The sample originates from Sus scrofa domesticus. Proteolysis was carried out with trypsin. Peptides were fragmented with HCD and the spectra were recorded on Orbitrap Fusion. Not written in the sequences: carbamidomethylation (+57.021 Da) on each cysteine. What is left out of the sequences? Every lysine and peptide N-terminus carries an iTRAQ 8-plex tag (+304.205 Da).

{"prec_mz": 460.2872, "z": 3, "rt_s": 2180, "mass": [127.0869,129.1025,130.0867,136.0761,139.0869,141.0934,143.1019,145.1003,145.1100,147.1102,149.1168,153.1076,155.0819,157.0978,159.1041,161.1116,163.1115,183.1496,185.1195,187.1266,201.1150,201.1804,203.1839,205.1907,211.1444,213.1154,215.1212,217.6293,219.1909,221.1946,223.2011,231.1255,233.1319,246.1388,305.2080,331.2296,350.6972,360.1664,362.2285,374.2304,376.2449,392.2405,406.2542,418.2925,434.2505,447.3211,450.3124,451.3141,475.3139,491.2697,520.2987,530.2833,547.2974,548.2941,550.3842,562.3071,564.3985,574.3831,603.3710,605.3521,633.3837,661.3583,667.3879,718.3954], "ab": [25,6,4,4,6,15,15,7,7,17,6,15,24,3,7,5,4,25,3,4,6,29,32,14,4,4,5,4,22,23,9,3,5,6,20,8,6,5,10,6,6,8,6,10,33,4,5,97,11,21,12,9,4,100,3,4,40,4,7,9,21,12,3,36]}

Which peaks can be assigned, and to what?
451.3141 is y1, 564.3985 is y2, 331.2296 is y3++, 434.2505 is b1, 491.2697 is b2, 548.2941 is b3, 718.3954 is b5, 530.2833 is b3-H2O, 406.2542 is a1, 520.2987 is a3, 127.0869 is internal GP-CO, 155.0819 is internal GP, 183.1496 is internal PL-CO, 211.1444 is internal PL, 305.2080 is tag ion

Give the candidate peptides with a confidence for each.
EGGLGPLK (confidence 0.95)